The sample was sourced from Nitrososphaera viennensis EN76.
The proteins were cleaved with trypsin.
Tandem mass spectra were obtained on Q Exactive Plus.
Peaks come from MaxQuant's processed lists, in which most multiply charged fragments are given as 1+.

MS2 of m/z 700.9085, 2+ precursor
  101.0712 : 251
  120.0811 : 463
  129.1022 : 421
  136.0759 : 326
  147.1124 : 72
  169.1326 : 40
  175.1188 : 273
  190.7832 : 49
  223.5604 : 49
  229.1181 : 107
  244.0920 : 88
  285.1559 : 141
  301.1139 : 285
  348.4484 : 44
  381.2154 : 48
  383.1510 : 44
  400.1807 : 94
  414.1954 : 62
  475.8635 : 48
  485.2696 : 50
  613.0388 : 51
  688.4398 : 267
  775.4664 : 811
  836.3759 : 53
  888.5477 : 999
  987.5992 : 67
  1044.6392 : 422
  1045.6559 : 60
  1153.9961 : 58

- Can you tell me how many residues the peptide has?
  Its length is 13 residues.

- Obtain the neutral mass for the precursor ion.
  Result 1399.802 Da; calc: (m/z − 1.00728) × 2.

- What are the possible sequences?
  1. LDQGVLSSSIILR, very strong, 99%

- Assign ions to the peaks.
  y1 = 175.1188, y6 = 688.4398, y7 = 775.4664, y8 = 888.5477, y10 = 1044.6392, b2 = 229.1181, b4 = 414.1954, internal DQ = 244.0920, internal QGV = 285.1559, internal DQG = 301.1139, internal DQGV = 400.1807, imm Q = 101.0712

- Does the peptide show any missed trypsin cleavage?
  It has none.

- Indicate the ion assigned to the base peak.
  Ion y8 is the peak at m/z 888.5477: the last 8 residues (LSSSIILR), charge 1+.